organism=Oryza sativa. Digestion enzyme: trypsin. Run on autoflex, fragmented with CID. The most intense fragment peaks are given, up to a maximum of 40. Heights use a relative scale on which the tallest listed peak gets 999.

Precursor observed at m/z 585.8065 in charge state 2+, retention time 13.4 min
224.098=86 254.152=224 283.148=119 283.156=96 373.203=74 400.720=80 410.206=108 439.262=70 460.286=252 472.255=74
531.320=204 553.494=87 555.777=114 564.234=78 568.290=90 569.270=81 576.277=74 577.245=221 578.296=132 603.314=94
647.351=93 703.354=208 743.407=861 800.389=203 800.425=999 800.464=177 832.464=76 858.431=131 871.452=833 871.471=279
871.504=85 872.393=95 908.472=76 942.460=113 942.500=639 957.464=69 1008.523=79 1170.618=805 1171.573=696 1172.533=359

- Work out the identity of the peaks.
  y8++: 400.720
b5-H2O: 410.206
y4: 460.286
y5: 531.320
y7: 743.407
y8: 800.425
y9: 871.471
y10: 942.500
precursor: 1170.618

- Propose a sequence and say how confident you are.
  * EVAAGPDALATR	0.99

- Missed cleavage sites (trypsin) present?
  Count: 0.

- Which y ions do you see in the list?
  y4, y5, y7, y8, y9 and y10.